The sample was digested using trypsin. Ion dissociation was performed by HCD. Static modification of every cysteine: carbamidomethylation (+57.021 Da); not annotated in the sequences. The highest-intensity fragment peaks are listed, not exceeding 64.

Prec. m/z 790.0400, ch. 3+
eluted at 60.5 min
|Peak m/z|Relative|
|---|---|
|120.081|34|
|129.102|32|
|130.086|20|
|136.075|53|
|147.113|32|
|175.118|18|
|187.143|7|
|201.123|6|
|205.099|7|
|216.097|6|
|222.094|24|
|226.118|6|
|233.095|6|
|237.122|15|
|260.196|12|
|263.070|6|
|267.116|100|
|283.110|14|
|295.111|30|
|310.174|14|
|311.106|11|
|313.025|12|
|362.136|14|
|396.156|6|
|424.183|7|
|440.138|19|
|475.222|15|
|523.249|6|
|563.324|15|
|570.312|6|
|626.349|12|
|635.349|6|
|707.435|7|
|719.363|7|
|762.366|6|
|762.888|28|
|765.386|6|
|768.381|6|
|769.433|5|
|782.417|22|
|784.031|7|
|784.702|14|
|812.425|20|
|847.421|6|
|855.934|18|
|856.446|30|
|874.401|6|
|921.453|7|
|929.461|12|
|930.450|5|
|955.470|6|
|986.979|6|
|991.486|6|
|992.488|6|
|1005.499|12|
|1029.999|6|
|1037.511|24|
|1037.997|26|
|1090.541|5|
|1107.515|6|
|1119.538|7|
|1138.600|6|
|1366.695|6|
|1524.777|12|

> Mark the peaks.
{"F immonium": 120.081, "y1-H2O": 129.102, "y1-NH3": 130.086, "Y immonium": 136.075, "y1": 147.113, "y2": 260.196, "DM(+15.99) internal": 263.070, "a2": 267.116, "b2": 295.111, "b3": 396.156, "y10^2": 626.349, "y5": 635.349, "y13^2": 762.888, "y6-NH3": 765.386, "y6": 782.417, "prec-H2O^3": 784.031, "y14^2": 812.425, "y15-NH3^2": 847.421, "y15^2": 855.934, "y16^2": 929.461, "y17^2": 986.979, "y9": 1138.600, "y11": 1366.695, "y13": 1524.777}

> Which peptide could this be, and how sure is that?
MYTDM(+15.99)SVSADLNNKFNNFIK, very high

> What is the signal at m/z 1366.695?
The ion y11 accounts for m/z 1366.695: the last 11 residues (DLNNKFNNFIK), charge 1+.

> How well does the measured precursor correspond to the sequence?
theoretical_mz=790.0364; error=+4.5 ppm.

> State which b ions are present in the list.
b2 and b3.

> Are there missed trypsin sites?
Yes; the enzyme missed 1, after K14.